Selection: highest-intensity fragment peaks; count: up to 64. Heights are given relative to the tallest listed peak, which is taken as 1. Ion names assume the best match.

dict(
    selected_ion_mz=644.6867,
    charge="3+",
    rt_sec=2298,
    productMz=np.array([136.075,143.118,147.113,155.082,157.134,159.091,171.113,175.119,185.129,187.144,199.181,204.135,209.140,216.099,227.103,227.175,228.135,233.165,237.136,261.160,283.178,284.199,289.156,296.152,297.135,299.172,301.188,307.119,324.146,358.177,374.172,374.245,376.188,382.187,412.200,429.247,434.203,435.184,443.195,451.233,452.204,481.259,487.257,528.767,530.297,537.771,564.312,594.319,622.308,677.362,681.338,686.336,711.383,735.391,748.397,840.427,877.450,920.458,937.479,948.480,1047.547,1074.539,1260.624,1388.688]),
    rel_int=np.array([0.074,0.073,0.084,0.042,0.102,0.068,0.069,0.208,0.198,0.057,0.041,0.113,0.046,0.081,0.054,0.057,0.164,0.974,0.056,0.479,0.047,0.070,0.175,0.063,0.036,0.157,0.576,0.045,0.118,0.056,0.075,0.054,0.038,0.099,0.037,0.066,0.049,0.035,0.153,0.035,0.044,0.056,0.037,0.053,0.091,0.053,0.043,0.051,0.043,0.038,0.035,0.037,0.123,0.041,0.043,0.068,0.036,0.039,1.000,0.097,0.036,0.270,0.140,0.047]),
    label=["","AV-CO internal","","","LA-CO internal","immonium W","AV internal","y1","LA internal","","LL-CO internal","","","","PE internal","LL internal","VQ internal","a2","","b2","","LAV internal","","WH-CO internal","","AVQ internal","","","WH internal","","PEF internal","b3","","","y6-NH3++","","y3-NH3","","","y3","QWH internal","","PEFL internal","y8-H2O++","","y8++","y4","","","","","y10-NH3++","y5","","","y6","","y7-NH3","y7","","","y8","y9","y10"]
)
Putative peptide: FLLAVQWHPEFLFER
Match confidence: high, 90%
Also possible: none
Molecular formula: C96H134N22O21; Share of listed intensity explained: 68%; Bonds covered: 11 of 14; Protein's organism: Nitrospira moscoviensis; Residues the ladder does not order: F1-L2, A4-V5, F13-E14

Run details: Species: Nitrospira moscoviensis. Sample details: strain: M-1; genome: NZ_CP011801.1; material: cells; medium: NOB mineral salts medium with nitrite; setting: membrane bioreactor, steady state; extract: membrane protein fraction (DDM solubilised). Proteins were digested with trypsin. Data acquired on Q Exactive.